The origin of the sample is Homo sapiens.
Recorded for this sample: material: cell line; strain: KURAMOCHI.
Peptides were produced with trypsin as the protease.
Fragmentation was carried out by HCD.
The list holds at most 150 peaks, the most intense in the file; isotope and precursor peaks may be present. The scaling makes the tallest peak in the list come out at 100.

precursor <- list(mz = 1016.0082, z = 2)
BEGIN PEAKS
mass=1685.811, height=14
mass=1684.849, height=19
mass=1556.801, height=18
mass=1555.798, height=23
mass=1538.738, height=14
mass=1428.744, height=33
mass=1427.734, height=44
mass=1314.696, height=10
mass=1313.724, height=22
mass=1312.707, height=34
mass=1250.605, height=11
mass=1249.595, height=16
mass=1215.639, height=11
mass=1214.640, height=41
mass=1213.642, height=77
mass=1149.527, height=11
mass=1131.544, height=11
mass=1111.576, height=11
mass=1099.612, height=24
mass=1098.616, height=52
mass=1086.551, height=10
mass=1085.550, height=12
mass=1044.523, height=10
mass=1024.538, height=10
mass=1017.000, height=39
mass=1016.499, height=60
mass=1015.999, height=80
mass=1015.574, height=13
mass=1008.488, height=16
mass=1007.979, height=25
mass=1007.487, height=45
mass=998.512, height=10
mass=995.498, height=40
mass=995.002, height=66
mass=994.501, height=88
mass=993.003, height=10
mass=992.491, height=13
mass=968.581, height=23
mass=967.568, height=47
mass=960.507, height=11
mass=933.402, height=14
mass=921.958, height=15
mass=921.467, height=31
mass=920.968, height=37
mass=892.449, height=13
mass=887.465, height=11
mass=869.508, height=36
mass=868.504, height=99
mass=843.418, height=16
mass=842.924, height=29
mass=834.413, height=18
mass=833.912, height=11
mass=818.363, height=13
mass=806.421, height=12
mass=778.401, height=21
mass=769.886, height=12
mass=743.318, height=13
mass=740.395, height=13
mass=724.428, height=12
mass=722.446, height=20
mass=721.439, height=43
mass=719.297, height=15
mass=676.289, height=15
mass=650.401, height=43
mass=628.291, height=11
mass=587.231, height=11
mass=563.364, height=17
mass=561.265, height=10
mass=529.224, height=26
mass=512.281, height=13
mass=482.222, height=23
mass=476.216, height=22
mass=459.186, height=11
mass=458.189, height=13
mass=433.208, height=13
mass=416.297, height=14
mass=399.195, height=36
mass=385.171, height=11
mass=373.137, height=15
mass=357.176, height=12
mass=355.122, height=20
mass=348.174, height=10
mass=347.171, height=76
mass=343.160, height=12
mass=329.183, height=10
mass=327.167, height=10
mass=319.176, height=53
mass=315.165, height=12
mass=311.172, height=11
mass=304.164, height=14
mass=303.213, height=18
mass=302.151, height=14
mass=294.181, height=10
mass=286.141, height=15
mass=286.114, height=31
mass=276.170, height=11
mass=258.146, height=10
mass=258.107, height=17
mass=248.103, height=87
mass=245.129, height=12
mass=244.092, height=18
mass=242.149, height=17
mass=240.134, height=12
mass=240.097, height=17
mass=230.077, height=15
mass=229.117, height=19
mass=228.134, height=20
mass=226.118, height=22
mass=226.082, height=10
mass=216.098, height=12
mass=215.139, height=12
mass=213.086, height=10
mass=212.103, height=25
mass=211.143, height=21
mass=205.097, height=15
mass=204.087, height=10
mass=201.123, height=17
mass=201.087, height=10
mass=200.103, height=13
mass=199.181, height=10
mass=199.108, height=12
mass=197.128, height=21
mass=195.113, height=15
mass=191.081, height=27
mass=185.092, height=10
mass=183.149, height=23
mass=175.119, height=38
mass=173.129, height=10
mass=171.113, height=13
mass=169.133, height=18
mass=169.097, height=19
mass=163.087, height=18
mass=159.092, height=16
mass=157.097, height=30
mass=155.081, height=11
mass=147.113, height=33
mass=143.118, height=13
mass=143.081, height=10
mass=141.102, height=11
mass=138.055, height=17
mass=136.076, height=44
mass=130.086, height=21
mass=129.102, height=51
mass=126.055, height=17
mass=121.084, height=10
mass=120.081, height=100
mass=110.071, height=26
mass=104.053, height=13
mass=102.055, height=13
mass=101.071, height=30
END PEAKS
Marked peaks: 147.113 y1 +K, 303.213 y2 +R, 416.297 y3 +I, 563.364 y4 +F, 650.401 y5 +S, 721.439 y6 +A, 868.504 y7 +F, 967.568 y8 +V, 1098.616 y9 +M, 1213.642 y10 +D, 1312.707 y11 +V, 1427.734 y12 +D, 1555.798 y13 +Q, 778.401 y13++, 1684.849 y14 +E, 842.924 y14++, 892.449 y15++ +V, 920.968 y16++ +G, 191.081 b1 +[+43.0058]-F, 248.103 b2 +G, 347.171 b3 +V, 476.216 b4 +E, 719.297 b6 +QD, 818.363 b7 +V, 933.402 b8 +D, 129.102 y1-H2O, 130.086 y1-NH3, 1538.738 y13-NH3, 769.886 y13-NH3++, 833.912 y14-H2O++, 834.413 y14-NH3++, 163.087 a1, 319.176 a3, 1007.487 parent-NH3++, 1015.999 parent++, 157.097 int. GV, 201.123 int. VE-CO, 216.098 int. QD-CO, 229.117 int. VE, 240.097 int. EQ-H2O, 244.092 int. QD, 258.107 int. EQ, 286.141 int. GVE, 343.160 int. QDV, 357.176 int. VEQ, 373.137 int. EQD, 458.189 int. QDVD, 101.071 Q immonium, 102.055 E immonium, 104.053 M immonium, 120.081 F immonium, 121.084 F immonium M+1, 348.174 b3 M+1, 722.446 y6 M+1, 843.418 y14++ M+1, 869.508 y7 M+1, 921.467 y16++ M+1, 1016.499 parent++ M+1, 1017.000 parent++ M+2, 1099.612 y9 M+1, 1214.640 y10 M+1, 1215.639 y10 M+2, 1428.744 y12 M+1, 1556.801 y13 M+1
Call: [+43.0058]-FGVEQDVDMVFASFIRK
Reliability: 0.99
Mods: carbamylation on the N-terminus
Formula: C92H139N23O27S
Calculated monoisotopic mass: 2029.9931 Da
Precursor error: +4.3 ppm
Share of listed intensity explained: 57%
Bond coverage: 16 of 16
From protein: Pyruvate kinase PKM (PKM, P14618)
Protein positions: 231-247
Observed mass: 2030.002 Da
Order not shown by the fragments: none